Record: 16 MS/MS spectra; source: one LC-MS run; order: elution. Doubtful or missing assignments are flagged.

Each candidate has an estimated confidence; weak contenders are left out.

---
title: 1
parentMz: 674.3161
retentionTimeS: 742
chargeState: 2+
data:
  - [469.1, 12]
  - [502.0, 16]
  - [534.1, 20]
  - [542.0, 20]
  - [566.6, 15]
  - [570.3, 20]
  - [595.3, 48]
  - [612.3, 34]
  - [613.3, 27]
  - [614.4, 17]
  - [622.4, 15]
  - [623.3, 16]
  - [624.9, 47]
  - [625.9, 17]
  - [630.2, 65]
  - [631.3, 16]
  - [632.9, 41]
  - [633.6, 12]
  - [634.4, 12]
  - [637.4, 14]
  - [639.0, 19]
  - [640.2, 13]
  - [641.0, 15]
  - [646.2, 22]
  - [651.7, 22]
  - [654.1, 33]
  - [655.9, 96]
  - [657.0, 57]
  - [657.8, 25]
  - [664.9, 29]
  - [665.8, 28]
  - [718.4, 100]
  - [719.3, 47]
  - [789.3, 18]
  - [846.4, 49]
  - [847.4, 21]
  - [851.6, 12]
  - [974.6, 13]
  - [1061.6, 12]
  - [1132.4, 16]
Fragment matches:
502.0 b5
534.1 y5
612.3 b7-H2O
630.2 b7
631.3 b7 M+1
718.4 y7
719.3 y7 M+1
789.3 y8
846.4 y9
847.4 y9 M+1
974.6 y10
1061.6 y11
1132.4 y12
Peptide: SQASQGAPSSSNAR (confidence 99%)

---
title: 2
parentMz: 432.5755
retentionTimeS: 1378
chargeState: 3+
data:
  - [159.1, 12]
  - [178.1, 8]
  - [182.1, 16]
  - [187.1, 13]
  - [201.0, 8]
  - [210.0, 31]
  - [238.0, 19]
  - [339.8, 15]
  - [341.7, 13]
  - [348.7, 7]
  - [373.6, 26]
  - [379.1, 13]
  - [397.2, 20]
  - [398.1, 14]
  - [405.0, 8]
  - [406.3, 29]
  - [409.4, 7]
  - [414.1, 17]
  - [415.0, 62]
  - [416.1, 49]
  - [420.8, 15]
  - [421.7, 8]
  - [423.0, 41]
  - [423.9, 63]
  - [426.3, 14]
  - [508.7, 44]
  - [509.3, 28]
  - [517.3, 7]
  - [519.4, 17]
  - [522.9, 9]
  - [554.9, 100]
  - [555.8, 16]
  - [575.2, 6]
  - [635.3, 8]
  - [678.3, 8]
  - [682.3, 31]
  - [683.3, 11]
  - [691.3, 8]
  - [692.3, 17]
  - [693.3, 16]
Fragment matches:
159.1 a2
178.1 b4++
187.1 b2
519.4 y11++
554.9 y12++
575.2 b13++
Peptide: SVAPAGVGSSHVVK picked at isotope +1 (confidence 50%)

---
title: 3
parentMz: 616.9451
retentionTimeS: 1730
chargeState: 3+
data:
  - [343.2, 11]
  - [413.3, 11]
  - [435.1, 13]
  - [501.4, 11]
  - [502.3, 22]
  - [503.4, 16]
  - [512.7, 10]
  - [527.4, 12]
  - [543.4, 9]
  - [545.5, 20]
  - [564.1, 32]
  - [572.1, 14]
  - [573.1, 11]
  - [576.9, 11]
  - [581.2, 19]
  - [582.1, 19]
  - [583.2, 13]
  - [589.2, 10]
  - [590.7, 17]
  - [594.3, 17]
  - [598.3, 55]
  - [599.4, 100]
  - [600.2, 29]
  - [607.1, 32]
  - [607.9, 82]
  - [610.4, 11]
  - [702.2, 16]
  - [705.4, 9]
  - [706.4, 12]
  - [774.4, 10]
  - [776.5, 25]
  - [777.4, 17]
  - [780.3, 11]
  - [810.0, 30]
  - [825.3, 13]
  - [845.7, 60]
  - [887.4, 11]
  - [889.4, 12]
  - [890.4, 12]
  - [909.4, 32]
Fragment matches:
413.3 y8++
564.1 y17+++
598.3 b13++
810.0 y16++
825.3 y8
845.7 y17++
Peptide: SAASQLHLSGAGDDGSC(+57.02)SK picked at isotope +1 (confidence 70%)

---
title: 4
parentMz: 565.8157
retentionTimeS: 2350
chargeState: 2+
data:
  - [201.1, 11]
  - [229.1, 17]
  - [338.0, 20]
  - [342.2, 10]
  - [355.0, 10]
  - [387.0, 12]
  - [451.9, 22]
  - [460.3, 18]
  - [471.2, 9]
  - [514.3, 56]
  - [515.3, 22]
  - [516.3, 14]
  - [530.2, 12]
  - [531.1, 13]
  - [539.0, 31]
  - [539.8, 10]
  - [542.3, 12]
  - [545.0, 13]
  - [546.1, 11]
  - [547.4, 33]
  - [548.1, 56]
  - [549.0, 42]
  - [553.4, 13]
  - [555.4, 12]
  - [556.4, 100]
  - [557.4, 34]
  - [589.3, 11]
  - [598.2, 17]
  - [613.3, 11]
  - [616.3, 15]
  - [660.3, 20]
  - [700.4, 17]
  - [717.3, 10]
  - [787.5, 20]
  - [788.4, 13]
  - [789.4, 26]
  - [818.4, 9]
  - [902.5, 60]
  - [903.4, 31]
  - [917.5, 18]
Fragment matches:
201.1 b2
514.3 y4
515.3 y4 M+1
556.4 precursor-H2O++
598.2 b7-H2O
613.3 y5
616.3 b7
700.4 y6
787.5 y7
788.4 y7 M+1
Peptide: LSAASSVPEIR picked at isotope +1 (confidence 99%)

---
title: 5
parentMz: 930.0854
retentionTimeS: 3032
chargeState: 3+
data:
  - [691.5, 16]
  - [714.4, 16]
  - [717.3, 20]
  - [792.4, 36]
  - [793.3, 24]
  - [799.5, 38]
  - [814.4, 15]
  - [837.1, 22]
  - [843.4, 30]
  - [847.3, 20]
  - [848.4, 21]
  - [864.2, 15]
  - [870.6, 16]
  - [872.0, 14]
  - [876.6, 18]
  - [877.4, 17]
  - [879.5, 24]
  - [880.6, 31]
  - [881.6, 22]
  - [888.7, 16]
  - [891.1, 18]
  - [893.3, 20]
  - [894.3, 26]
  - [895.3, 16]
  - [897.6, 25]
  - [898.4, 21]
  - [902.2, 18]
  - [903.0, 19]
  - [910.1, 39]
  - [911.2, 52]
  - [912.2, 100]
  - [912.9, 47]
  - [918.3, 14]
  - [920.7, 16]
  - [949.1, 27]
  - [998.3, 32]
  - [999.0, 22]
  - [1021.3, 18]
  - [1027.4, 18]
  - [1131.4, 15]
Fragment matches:
714.4 b7
792.4 y7
877.4 b17++
998.3 b20++
1131.4 y11-NH3
Peptide: IEPEASSPSANEAQQVDAAVGDTDDNR picked at isotope +2 (confidence 60%)

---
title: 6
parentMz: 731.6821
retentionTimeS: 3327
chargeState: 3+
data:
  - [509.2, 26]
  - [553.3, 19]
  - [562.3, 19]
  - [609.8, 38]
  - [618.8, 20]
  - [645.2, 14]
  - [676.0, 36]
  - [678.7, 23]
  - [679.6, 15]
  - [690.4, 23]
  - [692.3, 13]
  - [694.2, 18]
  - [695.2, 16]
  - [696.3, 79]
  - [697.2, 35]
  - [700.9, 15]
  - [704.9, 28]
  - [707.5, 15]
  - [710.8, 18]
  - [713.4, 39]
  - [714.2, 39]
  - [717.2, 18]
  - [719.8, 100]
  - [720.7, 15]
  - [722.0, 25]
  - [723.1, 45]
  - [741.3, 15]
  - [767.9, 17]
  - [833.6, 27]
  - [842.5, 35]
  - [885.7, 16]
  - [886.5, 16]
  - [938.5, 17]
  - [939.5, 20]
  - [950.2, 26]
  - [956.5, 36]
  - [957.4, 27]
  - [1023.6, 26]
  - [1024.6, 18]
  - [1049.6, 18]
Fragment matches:
509.2 y4
562.3 b10++
609.8 b11-H2O++
618.8 b11++
676.0 b12++
741.3 y6
833.6 b15-H2O++
842.5 y7 or b15++
885.7 y15++ or b16++
938.5 y8-H2O
939.5 y8-NH3
950.2 b17++
956.5 y8
957.4 y8 M+1
1023.6 b18++
Peptide: AVDHQQVEESLNTTMSQFK picked at isotope +1 (confidence 99%)

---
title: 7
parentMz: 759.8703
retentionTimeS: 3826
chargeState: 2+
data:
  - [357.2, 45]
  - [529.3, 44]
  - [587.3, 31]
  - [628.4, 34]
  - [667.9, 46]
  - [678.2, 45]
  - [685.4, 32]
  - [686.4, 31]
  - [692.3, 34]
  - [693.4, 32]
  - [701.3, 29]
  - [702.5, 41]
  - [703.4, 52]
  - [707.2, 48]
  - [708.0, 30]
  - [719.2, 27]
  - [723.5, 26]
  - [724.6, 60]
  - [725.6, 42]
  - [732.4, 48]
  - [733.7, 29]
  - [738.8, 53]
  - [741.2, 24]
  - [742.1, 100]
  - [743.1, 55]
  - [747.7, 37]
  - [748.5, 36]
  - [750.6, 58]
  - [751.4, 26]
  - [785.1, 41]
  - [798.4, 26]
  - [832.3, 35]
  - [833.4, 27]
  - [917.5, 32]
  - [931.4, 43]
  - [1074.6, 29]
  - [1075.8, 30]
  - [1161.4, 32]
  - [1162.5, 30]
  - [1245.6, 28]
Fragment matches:
587.3 b5
702.5 y12++
703.4 y6
750.6 precursor-H2O++
798.4 b7-NH3
832.3 y7
931.4 y8
Peptide: NMLEVVENDELGR picked at isotope +1 (confidence 65%)

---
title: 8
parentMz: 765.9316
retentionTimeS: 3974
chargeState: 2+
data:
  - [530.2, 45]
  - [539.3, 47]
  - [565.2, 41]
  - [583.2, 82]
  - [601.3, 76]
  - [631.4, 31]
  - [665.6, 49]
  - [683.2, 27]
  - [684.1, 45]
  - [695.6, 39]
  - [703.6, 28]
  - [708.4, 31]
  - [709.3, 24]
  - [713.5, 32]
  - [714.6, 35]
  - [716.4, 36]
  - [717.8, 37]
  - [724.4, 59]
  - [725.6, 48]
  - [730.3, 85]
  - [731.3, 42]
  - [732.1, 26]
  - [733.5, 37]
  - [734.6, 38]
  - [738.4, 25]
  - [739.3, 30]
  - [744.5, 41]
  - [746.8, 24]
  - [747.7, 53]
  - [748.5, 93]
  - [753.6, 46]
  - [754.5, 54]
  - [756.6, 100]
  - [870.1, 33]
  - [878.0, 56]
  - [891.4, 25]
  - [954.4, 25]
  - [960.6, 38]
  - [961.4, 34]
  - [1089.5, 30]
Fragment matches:
530.2 y4
631.4 y5
665.6 y11++
744.5 y6
756.6 precursor-H2O++
960.6 y8
Peptide: VTQLQSELTLLER picked at isotope +1 (confidence 98%)

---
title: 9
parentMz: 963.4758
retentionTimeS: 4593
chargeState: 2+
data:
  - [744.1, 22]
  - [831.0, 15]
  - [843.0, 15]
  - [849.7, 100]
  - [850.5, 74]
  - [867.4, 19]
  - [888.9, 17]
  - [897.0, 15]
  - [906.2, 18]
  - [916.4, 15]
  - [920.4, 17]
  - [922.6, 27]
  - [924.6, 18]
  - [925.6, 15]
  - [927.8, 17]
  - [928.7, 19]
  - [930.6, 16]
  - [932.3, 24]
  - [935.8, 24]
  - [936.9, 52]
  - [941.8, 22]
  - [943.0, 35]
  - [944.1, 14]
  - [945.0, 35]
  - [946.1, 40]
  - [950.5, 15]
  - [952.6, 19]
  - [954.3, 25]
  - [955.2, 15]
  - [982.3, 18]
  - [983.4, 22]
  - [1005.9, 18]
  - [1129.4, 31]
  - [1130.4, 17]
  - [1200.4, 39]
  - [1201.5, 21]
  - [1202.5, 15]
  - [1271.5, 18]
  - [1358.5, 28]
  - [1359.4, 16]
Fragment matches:
849.7 y16++
867.4 y7
982.3 y8
1129.4 y9
1130.4 y9 M+1
1200.4 y10
1201.5 y10 M+1
1271.5 y11
1358.5 y12
1359.4 y12 M+1
Peptide: LLGGLLSAAFDESTC(+57.02)QSR picked at isotope +1 (confidence 80%) or LLGGLLSAAFEESSC(+57.02)QSR picked at isotope +1 (confidence 10%)

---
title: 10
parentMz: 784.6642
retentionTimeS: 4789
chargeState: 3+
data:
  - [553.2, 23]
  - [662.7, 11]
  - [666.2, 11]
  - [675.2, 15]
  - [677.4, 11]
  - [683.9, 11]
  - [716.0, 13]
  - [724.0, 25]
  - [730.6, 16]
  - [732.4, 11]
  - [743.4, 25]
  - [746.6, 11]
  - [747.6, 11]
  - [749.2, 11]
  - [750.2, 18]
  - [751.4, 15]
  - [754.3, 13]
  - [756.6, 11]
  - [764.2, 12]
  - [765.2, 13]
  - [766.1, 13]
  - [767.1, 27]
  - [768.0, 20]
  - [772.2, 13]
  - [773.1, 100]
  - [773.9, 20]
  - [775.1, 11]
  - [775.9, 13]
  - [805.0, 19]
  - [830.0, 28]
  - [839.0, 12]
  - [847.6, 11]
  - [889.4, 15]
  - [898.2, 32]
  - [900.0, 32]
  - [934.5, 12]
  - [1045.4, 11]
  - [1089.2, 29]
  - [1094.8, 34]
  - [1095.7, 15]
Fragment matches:
553.2 y4
666.2 y5
898.2 b7-H2O
900.0 b15++
934.5 b16-H2O++
1089.2 b18++
Peptide: FQYEC(+57.02)GMYSDAADFLSQYR picked at isotope +1 (confidence 60%)

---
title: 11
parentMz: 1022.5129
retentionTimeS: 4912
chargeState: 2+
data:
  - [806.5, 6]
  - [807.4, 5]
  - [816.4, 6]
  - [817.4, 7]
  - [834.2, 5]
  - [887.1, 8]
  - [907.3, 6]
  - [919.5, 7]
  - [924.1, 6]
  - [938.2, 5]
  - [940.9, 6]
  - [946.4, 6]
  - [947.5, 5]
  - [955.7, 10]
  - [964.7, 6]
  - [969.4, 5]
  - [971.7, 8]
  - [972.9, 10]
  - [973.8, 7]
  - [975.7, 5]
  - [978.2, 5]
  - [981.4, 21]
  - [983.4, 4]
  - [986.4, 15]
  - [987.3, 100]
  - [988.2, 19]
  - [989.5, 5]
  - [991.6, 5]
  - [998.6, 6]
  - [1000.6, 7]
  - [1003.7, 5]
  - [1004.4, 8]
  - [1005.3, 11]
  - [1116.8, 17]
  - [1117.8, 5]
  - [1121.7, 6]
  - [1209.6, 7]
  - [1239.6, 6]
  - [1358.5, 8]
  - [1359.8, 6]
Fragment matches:
806.5 y7
907.3 b8-NH3
919.5 y8
972.9 y17++
1209.6 a11
Peptide: VGLYYDNVEALALFDGQR picked at isotope +1 (confidence 65%)

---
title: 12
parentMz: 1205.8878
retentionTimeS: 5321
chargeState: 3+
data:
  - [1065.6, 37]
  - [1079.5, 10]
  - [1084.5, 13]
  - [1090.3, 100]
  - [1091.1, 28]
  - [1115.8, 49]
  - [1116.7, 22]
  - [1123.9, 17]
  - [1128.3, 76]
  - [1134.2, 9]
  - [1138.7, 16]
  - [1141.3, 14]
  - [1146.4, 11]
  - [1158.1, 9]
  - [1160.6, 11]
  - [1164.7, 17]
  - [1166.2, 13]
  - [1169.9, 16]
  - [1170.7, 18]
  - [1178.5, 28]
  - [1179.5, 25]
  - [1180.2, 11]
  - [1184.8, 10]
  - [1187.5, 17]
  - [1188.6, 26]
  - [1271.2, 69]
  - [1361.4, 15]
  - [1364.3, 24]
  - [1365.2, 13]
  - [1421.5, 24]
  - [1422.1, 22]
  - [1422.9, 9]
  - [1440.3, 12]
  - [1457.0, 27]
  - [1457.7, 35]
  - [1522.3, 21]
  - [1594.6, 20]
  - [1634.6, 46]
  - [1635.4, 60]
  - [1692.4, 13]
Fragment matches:
1090.3 y27+++
1115.8 y19++
1128.3 y28+++
1421.5 y23++
1457.0 y24++
1634.6 y27++
Peptide: TMNPEEADWFYTPVYTTC(+57.02)DLTPWGHPLPFK picked at isotope +2 (confidence 60%)

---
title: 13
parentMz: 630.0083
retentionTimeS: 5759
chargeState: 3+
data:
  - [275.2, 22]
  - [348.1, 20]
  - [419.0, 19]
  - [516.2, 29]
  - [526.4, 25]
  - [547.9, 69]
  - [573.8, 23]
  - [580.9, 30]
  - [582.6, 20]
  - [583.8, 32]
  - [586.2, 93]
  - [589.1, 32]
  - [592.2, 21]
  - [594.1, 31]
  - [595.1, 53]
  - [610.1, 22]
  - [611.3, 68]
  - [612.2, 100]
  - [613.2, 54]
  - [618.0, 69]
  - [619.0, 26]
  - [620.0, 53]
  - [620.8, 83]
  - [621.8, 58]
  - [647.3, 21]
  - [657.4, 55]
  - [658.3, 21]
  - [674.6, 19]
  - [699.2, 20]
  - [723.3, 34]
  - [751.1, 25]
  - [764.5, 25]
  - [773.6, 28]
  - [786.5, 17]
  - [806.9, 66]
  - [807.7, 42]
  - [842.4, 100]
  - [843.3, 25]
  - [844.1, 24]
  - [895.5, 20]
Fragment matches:
275.2 y3
419.0 b8++
516.2 y5
526.4 y9++
582.6 y10++
620.8 b11++
647.3 y6
723.3 b7
806.9 b14++
842.4 b15++
Peptide: IGVDPQIIQEFMQLAGK picked at isotope +1 (confidence 80%)

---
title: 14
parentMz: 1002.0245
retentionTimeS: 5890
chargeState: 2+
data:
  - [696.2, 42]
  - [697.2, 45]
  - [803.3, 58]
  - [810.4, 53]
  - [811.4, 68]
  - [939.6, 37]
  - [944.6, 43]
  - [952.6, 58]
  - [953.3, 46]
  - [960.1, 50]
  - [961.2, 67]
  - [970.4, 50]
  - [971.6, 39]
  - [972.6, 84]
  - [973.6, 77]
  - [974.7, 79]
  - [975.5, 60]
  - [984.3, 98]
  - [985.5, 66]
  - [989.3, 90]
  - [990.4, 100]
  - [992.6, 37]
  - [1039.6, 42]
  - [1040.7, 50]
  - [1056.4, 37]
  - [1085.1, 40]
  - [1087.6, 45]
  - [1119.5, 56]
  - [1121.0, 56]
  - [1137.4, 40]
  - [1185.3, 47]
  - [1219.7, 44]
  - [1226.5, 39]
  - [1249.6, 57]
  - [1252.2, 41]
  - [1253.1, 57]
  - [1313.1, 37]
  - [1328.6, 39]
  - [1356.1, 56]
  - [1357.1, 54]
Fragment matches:
972.6 b9
992.6 precursor-H2O++
1087.6 y11
Peptide: DVNGRIM(+15.99)LGVRASGAAGWR picked at isotope +1 (confidence 30%)

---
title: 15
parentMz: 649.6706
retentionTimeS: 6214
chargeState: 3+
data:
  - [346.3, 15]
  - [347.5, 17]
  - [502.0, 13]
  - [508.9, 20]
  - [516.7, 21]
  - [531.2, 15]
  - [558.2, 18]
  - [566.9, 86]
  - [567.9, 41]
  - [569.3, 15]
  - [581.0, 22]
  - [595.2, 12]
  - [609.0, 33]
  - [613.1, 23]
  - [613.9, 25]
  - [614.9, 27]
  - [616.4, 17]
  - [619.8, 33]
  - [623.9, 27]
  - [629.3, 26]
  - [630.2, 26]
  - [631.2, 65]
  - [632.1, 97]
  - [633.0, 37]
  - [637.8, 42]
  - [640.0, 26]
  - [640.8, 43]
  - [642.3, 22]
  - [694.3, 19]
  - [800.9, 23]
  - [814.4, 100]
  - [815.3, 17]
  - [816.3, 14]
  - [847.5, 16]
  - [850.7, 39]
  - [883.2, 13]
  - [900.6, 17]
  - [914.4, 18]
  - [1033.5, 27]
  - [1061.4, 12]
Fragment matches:
346.3 b3
516.7 y10++
531.2 b9++
566.9 b10++
581.0 y11++
595.2 b11++
637.8 y12++
642.3 y6
694.3 y13++
800.9 y15++
814.4 y8
815.3 y8 M+1
850.7 y16++
900.6 b17++
914.4 b8
1061.4 b9
Peptide: DMVDVLLQFAGDPGLEVK picked at isotope +1 (confidence 99%)

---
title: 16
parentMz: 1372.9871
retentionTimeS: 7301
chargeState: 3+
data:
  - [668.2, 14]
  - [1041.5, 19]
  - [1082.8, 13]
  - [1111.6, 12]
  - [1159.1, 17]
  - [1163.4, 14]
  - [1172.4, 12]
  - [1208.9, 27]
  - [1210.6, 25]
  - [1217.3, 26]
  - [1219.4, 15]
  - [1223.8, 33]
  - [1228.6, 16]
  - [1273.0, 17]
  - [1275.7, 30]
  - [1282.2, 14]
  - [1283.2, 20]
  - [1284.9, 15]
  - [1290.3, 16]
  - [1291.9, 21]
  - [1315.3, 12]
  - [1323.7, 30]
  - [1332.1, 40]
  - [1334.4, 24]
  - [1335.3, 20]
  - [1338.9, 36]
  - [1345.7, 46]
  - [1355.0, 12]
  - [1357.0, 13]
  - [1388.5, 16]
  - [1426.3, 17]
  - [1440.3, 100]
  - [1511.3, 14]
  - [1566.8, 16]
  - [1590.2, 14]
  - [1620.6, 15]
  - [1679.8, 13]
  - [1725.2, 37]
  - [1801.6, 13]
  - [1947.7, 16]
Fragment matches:
668.2 y5
1219.4 b24++ or y23++
1332.1 b26++
1345.7 b14-H2O
1388.5 b27++
1566.8 y14
1590.2 b31++
1679.8 y15
1725.2 b34++
Peptide: GAGFTEEDGTLGDIWETVSGSDLVLLLISDSAQADNYEK picked at isotope +1 (confidence 60%)

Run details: The protease used was trypsin. Fragmentation: CID. Fragments were measured at unit resolution, so match them within 0.5 m/z.